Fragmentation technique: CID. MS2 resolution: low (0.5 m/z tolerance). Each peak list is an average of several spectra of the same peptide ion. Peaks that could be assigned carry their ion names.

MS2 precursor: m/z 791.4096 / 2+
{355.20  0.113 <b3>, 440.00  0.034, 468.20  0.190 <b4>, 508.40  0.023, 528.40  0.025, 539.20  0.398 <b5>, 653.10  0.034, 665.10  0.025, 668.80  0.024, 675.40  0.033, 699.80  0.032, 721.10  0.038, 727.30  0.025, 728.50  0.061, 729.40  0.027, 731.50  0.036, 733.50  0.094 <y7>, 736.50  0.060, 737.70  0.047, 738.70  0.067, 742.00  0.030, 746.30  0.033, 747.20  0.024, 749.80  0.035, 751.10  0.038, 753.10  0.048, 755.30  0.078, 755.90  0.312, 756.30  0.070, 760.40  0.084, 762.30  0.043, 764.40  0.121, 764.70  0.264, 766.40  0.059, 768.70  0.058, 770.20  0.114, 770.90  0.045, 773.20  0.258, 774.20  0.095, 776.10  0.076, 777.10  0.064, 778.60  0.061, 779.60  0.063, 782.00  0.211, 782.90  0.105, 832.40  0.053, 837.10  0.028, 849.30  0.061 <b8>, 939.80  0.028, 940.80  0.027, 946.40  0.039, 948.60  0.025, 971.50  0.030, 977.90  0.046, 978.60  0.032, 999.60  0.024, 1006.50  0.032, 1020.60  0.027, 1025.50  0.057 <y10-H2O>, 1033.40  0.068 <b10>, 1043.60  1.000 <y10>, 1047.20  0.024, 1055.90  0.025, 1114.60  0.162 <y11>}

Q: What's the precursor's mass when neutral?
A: 1580.805 Da [(m/z − 1.00728) × 2].

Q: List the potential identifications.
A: Q(-17.03)DQLAPNVALETATK
Estimated probability: 99%